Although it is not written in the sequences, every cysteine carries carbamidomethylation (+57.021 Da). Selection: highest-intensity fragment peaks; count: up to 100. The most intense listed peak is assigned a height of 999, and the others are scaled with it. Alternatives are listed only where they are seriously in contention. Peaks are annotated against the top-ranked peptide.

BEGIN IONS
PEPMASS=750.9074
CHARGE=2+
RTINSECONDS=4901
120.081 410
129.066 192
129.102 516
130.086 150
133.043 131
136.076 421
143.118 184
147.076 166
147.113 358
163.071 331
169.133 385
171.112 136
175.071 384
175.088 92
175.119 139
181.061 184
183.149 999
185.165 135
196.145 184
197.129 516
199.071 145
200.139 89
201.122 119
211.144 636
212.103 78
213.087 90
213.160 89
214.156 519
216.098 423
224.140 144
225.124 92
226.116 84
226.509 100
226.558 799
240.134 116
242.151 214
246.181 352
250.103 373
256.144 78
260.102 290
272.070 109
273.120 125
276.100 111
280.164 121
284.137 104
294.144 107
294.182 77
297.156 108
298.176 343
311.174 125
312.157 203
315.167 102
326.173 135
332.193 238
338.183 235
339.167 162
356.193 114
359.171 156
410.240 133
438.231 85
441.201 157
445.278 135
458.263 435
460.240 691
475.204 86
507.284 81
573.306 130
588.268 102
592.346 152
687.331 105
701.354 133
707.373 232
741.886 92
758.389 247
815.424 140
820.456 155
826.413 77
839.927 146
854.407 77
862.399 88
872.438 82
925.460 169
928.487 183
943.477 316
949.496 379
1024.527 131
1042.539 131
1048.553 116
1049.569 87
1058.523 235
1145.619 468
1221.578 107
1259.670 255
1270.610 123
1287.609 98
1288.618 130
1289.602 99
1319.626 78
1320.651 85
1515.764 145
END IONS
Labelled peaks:
ion	m/z
y1+	147.113
y3+	332.193
y4+	445.278
y5+	592.346
y6+	707.373
y7+	820.456
y8+	949.496
y10+	1145.619
y11+	1259.670
b2+	242.151
b3+	356.193
y1-H2O+	129.102
y1-NH3+	130.086
y3-NH3+	315.167
b2-H2O+	224.140
b2-NH3+	225.124
b3-H2O+	338.183
b3-NH3+	339.167
a2+	214.156
int NPV	311.174
int PVE	326.173
int PVEIDF	701.354
Imm-F	120.081
Candidates: {"QINPVEIDFLGQK": "99%"}
Precursor mass error: +1.2 ppm
Share of listed intensity explained: 26%
Bond coverage: 9 of 12
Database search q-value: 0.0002
Stretches of unproven order: Q1-I2, P4-V5, G11-Q12

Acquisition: The sample material stems from Fervidobacterium pennivorans DSM 9078. Sample conditions: strain: DSM 9078; genome: CP003260. Protease: trypsin. The measurements were made on Orbitrap Exploris 480.